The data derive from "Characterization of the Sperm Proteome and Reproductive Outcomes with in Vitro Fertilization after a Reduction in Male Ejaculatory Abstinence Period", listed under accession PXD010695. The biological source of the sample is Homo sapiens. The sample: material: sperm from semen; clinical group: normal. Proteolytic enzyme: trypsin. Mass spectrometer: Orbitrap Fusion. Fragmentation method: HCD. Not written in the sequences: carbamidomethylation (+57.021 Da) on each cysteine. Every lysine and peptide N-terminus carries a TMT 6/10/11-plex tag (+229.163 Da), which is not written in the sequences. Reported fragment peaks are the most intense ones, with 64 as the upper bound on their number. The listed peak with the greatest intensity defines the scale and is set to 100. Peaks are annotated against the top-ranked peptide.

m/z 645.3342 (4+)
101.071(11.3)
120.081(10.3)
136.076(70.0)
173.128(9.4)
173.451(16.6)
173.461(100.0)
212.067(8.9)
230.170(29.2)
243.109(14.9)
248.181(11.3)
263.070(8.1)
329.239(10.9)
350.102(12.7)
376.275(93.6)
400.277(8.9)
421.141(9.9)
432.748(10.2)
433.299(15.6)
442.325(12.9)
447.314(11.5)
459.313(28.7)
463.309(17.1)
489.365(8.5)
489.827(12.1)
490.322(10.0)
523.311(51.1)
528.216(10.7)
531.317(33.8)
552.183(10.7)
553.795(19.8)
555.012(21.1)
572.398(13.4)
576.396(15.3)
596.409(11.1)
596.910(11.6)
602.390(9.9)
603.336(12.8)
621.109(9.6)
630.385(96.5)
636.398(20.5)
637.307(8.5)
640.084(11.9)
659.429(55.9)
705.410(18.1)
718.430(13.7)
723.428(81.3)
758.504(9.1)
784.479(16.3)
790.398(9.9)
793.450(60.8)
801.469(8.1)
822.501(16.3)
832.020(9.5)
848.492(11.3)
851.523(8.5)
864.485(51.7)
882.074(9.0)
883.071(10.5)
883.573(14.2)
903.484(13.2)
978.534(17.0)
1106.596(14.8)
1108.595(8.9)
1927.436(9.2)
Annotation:
immonium Q 101.071
immonium Y 136.076
whole tag 230.170
int NQ 243.109
int DM[+15.9949] 263.070
int SDM[+15.9949] 350.102
y1 376.275
b2 400.277
int ASDM[+15.9949] 421.141
y2-64 459.313
y2 523.311
b3 531.317
y3-64 572.398
a4 602.390
b4 630.385
y3 636.398
y4-64 659.429
y4-18 705.410
y4 723.428
y5-64 758.504
b5 793.450
y5 822.501
b6 864.485
b7 978.534
b8 1106.596
Suggested sequence: GLMVYANQVASDM[+15.9949]MVSLM[+15.9949]K
P(correct): 0.50
Other contenders: GLMVYANQVASDMM[+15.9949]VSLM[+15.9949]K 0.45
Organism: Homo sapiens
Observed mass: 2577.308 Da